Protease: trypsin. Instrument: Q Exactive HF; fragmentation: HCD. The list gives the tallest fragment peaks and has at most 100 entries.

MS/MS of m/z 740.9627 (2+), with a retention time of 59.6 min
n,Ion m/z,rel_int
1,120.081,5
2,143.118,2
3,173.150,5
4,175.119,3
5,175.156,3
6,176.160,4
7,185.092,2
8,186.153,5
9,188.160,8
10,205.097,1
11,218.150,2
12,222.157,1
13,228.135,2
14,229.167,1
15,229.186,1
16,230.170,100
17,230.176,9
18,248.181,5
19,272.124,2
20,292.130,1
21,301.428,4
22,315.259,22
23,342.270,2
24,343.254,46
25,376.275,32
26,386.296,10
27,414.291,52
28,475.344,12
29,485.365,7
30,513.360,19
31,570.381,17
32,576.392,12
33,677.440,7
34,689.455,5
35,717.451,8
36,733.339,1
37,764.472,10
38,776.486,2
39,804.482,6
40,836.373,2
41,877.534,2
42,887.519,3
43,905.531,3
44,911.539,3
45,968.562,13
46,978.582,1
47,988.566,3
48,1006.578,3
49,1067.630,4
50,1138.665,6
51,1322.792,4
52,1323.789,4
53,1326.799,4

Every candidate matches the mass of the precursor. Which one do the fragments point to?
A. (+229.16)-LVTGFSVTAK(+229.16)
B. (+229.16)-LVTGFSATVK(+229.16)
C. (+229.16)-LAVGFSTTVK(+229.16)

(+229.16)-LAVGFSTTVK(+229.16), option C. Tally of matched b and y ions: 3 for A, 7 for B and 17 for C.

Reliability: almost certain
Peak annotations: 120.081 is imm. F | 205.097 is internal GF | 228.135 is internal AVG | 230.170 is cleaved tag | 292.130 is internal GFS | 315.259 is a1 | 343.254 is b1 | 376.275 is y1 | 386.296 is a2 | 414.291 is b2 | 475.344 is y2 | 485.365 is a3 | 513.360 is b3 | 570.381 is b4 | 576.392 is y3 | 677.440 is y4 | 689.455 is a5 | 717.451 is b5 | 764.472 is y5 | 776.486 is a6 | 804.482 is b6 | 877.534 is a7 | 887.519 is b7-H2O | 905.531 is b7 | 911.539 is y6 | 968.562 is y7 | 978.582 is a8 | 988.566 is b8-H2O | 1006.578 is b8 | 1067.630 is y8 | 1138.665 is y9